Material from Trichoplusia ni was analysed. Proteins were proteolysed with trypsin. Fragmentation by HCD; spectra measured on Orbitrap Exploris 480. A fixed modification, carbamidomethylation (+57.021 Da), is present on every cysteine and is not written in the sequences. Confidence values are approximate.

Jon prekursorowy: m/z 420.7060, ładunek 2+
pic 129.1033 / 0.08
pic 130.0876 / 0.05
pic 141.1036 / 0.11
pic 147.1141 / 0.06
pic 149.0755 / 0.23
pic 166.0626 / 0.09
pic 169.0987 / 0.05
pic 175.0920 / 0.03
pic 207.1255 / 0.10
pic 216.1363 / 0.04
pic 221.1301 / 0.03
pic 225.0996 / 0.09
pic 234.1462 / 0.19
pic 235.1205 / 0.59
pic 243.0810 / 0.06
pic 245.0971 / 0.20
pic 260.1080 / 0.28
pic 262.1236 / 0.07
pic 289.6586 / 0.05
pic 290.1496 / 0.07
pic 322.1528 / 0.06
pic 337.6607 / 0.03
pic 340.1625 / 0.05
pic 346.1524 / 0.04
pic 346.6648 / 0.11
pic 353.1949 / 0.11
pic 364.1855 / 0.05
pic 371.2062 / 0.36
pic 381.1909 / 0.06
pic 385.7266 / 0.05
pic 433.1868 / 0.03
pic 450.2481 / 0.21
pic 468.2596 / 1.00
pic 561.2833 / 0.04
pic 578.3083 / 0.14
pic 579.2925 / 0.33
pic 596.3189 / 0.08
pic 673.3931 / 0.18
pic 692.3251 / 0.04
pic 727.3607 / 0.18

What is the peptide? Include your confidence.
[+42.0106]-AMQPHSK (99%)

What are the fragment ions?
y4 468.26, int PH 235.12, y3 371.21, y5-17 579.29, int MQ 260.11, y4-18 450.25, b2 245.10, y2 234.15, y6 727.36, y5-18 578.31, y3-18 353.19, int PH-28 207.13, int HS 225.10, y1-18 129.10, y5 596.32, y5-17(2+) 290.15, int PHS 322.15, y1 147.11, y5-18(2+) 289.66, y6(2+) 364.19, y1-17 130.09, y2-18 216.14

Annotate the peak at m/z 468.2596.
Peak m/z 468.2596 -> y4: the last 4 residues (PHSK), charge 1+.

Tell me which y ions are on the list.
y1, y2, y3, y4, y5 and y6.

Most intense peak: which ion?
m/z: 468.2596 | Ion: y4 | Description: the last 4 residues (PHSK), charge 1+